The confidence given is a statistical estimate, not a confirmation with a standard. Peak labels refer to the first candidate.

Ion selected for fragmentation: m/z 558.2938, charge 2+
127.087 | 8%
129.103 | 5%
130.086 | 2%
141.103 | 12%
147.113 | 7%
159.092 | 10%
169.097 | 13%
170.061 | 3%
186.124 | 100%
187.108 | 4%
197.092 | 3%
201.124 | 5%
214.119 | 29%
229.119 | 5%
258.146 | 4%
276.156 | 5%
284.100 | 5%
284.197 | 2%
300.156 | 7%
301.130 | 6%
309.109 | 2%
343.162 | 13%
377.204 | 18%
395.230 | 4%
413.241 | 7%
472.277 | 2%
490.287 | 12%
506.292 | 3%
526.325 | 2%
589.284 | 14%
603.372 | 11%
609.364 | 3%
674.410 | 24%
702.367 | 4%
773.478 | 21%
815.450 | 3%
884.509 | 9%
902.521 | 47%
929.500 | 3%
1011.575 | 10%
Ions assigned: 147.113 [y1] | 276.156 [y2] | 589.284 [y5] | 702.367 [y6] | 815.450 [y7] | 929.500 [y8] | 301.130 [b2] | 129.103 [y1-H2O] | 130.086 [y1-NH3] | 258.146 [y2-H2O] | 284.100 [b2-NH3] | 159.092 [W immonium]
Suggested sequence: WNILPSEEK 0.90
Modifications: none
Chemical formula: C51H78N12O16
Calculated mass: 1114.5659 Da
Mass error: +6.4 ppm
Intensity explained: 15%
Bonds covered: 6 of 8
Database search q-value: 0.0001
Neutral mass: 1114.573 Da
Probably co-isolated: NVEVALLTEK, charge 2, m/z 558.32; its peaks: 214.119 [b2] | 343.162 [b3] | 377.204 [y3] | 490.287 [y4] | 603.372 [y5] | 674.410 [y6] | 773.478 [y7] | 902.521 [y8]

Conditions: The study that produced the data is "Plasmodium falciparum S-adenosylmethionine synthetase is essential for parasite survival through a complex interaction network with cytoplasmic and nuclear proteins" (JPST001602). The sample was digested using trypsin. The spectra were recorded with HCD fragmentation.